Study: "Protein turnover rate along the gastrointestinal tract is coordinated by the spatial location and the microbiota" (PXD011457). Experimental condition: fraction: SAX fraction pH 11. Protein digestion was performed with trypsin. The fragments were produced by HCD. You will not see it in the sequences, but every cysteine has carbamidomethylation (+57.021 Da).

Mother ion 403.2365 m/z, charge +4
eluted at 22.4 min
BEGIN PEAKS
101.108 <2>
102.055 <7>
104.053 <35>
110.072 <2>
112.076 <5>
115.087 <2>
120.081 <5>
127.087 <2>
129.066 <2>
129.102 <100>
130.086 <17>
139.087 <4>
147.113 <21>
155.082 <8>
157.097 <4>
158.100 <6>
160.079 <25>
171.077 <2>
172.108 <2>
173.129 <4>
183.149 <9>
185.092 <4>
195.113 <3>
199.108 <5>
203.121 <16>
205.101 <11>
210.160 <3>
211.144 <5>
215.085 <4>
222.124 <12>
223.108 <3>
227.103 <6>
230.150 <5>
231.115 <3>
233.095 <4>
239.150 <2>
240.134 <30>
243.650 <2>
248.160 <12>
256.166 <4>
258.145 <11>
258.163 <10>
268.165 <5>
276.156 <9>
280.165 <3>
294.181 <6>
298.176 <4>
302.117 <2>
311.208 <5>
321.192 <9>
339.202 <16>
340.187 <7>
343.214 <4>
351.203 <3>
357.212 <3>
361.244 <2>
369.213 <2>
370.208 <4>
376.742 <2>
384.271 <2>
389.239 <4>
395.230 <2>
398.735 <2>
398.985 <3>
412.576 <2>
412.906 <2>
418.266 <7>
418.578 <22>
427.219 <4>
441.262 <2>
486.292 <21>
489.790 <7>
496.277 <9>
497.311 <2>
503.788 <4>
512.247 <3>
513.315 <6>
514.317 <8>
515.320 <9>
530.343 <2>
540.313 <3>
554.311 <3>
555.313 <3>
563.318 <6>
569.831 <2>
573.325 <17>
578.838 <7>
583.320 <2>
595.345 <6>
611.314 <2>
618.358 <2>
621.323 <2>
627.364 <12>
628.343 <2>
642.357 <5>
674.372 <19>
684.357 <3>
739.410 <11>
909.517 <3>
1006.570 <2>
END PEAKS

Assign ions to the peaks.
imm. K = 101.108 | a1 = 102.055 | y1-H2O = 129.102 | y1-NH3 = 130.086 | y1 = 147.113 | a2 = 230.150 | b2-H2O = 240.134 | y2 = 248.160 | b2 = 258.145 | y5++ = 258.163 | int. PGL = 268.165 | b3-H2O = 339.202 | b3-NH3 = 340.187 | y9+++ = 343.214 | b3 = 357.212 | y3 = 361.244 | int. PGLT = 369.213 | int. RVK = 384.271 | precursor-H2O++++ = 398.735 | precursor-NH3++++ = 398.985 | y4 = 418.266 | y11+++ = 418.578 | y5-H2O = 497.311 | int. PEER = 512.247 | int. ERVK = 513.315 | y9++ = 514.317 | y5 = 515.320 | y10-H2O++ = 569.831 | y10++ = 578.838 | int. PEERV = 611.314 | y11-H2O++ = 618.358 | y11++ = 627.364 | int. PEERVK = 739.410

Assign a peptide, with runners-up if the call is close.
#1 EKVPEERVKPGLTK (0.99)
Looks chimeric with: MTSPLEK (2+), giving b2 = 233.095 | y2 = 276.156 | y3 = 389.239 | y4 = 486.292 | y5 = 573.325 | y6 = 674.372